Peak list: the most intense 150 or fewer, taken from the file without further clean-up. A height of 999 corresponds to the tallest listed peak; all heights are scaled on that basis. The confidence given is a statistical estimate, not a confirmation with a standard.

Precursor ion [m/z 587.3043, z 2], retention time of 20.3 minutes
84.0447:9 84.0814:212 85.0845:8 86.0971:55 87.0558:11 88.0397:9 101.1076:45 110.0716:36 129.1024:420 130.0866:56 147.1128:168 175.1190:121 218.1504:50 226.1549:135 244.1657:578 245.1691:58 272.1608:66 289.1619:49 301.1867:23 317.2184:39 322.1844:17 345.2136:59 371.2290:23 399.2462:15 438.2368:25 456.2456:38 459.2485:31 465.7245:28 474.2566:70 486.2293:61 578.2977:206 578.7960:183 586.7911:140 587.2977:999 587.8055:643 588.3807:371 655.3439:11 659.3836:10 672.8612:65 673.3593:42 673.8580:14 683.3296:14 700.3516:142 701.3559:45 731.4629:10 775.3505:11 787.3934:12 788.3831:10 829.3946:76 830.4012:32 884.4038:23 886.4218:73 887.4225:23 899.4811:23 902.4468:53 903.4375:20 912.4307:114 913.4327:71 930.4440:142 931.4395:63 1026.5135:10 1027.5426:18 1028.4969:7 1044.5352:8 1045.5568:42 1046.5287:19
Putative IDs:
#1 KNRWDETPK: 99%
PTMs: none | Chemical formula: C51H80N16O16 | Calculated monoisotopic mass: 1172.5938 Da | Precursor error: +0.2 ppm | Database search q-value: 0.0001 | From protein: Splicing factor 3B subunit 1 (Sf3b1, Q99NB9) | Taxon: Mus musculus | Observed mass: 1172.594 Da | Residues the ladder does not order: K1-R3, W4-D5
Fragment annotation: Imm-E-H2O = 84.0447, Imm-K-NH3 = 84.0814, Imm-K-NH3+i = 85.0845, Imm-N = 87.0558, Imm-D = 88.0397, a1 = 101.1076, y1-H2O = 129.1024, y1-NH3 = 130.0866, y1 = 147.1128, y2-H2O = 226.1549, y2 = 244.1657, y2+i = 245.1691, y3 = 345.2136, b3 = 399.2462, y4-H2O = 456.2456, b7²⁺ = 465.7245, y4 = 474.2566, p-H2O²⁺ = 578.2977, p-H2O²⁺+i = 578.7960, b5-NH3 = 683.3296, b5 = 700.3516, b5+i = 701.3559, b6 = 829.3946, b6+i = 830.4012, a7 = 902.4468, b7-H2O = 912.4307, b7-H2O+i = 913.4327, b7 = 930.4440, b7+i = 931.4395

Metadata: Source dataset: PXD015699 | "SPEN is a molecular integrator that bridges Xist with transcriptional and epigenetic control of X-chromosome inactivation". The sample is from Mus musculus. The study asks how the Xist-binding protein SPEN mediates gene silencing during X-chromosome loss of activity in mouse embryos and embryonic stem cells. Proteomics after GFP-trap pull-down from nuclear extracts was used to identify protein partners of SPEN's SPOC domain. Recorded for this sample: material: nuclear extract; extract: GFP-trap immunoprecipitate. The protease here was trypsin. Measured on Q Exactive HF-X (HCD).